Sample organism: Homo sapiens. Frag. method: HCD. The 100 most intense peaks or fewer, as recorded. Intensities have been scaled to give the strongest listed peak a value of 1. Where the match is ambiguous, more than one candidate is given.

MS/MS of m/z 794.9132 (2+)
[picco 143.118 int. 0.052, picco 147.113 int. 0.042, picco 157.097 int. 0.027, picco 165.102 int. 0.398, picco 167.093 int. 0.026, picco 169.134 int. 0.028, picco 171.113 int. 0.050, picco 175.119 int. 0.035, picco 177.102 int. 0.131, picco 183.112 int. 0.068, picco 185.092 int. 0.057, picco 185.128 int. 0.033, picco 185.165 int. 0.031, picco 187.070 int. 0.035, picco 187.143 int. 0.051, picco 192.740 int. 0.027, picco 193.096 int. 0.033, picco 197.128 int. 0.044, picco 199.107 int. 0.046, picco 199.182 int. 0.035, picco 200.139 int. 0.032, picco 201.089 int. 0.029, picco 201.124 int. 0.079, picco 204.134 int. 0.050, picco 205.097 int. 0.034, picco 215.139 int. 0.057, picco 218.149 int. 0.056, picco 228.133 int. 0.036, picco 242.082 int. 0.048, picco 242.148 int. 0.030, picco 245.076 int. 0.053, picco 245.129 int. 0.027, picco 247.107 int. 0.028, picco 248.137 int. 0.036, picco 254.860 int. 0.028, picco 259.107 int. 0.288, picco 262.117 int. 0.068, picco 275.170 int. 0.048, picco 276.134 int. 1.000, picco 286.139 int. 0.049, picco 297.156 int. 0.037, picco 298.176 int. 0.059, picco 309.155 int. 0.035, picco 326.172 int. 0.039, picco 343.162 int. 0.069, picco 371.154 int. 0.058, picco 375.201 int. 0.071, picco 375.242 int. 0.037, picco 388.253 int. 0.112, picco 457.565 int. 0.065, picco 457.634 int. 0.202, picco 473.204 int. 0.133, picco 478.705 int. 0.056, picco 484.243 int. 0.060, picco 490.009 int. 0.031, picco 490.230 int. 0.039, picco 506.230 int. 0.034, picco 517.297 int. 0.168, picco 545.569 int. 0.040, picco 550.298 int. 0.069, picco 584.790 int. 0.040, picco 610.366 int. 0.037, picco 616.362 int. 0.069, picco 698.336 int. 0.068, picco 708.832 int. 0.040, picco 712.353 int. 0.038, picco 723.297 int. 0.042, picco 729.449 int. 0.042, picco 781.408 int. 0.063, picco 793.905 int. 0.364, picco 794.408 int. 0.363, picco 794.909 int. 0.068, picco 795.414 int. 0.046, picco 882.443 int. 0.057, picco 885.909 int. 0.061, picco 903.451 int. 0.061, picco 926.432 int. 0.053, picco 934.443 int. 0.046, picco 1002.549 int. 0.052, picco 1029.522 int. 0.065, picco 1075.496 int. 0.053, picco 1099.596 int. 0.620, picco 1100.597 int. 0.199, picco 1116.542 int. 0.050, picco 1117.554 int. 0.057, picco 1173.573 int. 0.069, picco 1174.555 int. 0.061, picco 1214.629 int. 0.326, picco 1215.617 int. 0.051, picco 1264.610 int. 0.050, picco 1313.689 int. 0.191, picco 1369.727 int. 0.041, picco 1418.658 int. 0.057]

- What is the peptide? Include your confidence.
  FQVDPSGEIVELAKG (99%)

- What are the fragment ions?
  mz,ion
204.134,y2
275.170,y3
388.253,y4
517.297,y5
616.362,y6
729.449,y7
1002.549,y10
1099.596,y11
550.298,y11++
1214.629,y12
1313.689,y13
276.134,b2
375.201,b3
490.230,b4
259.107,b2-NH3
473.204,b4-NH3
248.137,a2
794.909,precursor++
157.097,int(PS-CO)
185.092,int(PS)
185.128,int(LA)
187.070,int(GE)
200.139,int(AK)
228.133,int(QV)
343.162,int(QVD)
371.154,int(PSGE)
795.414,precursor++ isotope
1100.597,y11 isotope